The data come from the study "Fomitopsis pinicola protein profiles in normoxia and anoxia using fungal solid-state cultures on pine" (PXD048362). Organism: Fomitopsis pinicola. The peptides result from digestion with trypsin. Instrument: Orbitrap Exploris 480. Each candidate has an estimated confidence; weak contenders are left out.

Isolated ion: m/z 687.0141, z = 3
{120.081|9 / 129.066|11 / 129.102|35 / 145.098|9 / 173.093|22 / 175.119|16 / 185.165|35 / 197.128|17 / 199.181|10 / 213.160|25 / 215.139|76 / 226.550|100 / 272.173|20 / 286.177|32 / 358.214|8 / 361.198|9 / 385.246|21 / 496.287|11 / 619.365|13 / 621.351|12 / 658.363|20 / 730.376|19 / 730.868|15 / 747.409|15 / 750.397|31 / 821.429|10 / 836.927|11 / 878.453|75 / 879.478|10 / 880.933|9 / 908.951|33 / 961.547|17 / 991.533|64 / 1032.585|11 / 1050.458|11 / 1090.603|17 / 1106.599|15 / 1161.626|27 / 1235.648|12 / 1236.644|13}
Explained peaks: a2 215.139, y15++ 908.951, y5 750.397, y11++ 730.376, y1 175.119, y8 1106.599, y9 iso1 1236.644, y4 621.351, y9 1235.648, y7++ 496.287, b10-H2O 1050.458, y13++ 836.927, y2 361.198, immonium F 120.081
Match: EIGSNVSHEDIKEFLWR
Reliability: 0.99
Elemental formula: C92H139N25O29
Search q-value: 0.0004
Protein: Citrate synthase (FOMPIDRAFT_1044595, S8EPS7)